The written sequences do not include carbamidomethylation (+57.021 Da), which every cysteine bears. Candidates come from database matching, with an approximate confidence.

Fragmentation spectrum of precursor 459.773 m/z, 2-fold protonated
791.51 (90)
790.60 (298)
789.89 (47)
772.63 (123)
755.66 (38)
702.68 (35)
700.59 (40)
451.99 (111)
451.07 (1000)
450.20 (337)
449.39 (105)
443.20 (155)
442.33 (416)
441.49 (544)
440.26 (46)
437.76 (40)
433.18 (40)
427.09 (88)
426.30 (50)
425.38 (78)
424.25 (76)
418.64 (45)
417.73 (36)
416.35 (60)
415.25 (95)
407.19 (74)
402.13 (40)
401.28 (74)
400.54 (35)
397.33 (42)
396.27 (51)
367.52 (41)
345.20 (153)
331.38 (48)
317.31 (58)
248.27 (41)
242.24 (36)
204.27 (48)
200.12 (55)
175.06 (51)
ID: KSEDKLAK
Reliability: 85%
Modifications: none | Elemental formula: C39H71N11O14 | Intensity explained: 37% | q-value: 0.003 | Taxon: Mus musculus | Measured neutral mass: 917.531 Da
Peak annotations: y3 (331.38), y7 (790.60), b3 (345.20), b7 (772.63), b7-NH3 (755.66), a3 (317.31), p-H2O^2+ (451.07), y7 M+1 (791.51)

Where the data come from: Species: Mus musculus. The digest was prepared with trypsin. The instrument used was LTQ Orbitrap. Fragment masses are of low resolution, good to about 0.5 m/z.